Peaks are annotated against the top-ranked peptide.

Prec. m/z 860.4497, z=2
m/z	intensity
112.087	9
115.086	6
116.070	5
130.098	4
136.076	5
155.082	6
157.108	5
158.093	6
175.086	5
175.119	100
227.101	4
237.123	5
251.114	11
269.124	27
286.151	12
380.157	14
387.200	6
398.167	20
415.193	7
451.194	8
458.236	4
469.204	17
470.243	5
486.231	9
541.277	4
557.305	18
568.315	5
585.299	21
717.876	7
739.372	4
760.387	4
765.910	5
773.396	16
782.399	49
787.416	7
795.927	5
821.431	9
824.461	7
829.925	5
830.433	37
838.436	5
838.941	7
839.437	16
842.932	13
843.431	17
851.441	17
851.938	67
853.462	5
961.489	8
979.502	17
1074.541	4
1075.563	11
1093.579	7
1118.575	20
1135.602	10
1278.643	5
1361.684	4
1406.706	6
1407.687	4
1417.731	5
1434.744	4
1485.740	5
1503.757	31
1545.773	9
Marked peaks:
R-NH3 immonium	112.087
Y immonium	136.076
internal-PG	155.082
y(1)-H2O	157.108
y(1)-NH3	158.093
y(1)	175.119
b(2)-NH3	269.124
b(2)	286.151
a(3)	387.200
b(3)-NH3	398.167
b(3)	415.193
a(4)	458.236
b(4)-NH3	469.204
internal-PGLW(ox)	470.243
b(4)	486.231
internal-PGLW(ox)A	541.277
a(5)	557.305
b(5)	585.299
y(12)^2+	717.876
b(7)	739.372
b(13)^2+	773.396
y(13)-NH3^2+	787.416
y(13)^2+	795.927
parent-H2O^2+	851.441
parent-NH3^2+	851.938
y(9)-NH3	1118.575
y(9)	1135.602
y(12)-NH3	1417.731
y(12)	1434.744
b(13)	1545.773
Shortlist: {"EREAVPGLW(ox)ATYRR": "possible", "EREAVP(ox)GLWATYRR": "unlikely"}
Measured neutral mass: 1718.885 Da

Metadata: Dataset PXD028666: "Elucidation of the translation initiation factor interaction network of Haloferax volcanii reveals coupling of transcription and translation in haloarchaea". The biological source of the sample is Haloferax volcanii. Experimental condition: material: cytoplasmic extract, nickel affinity eluate; extract: His6-tag co-affinity isolation, tryptic digest. The digestion used trypsin. Mass spectrometer LTQ Orbitrap Velos, fragmentation HCD.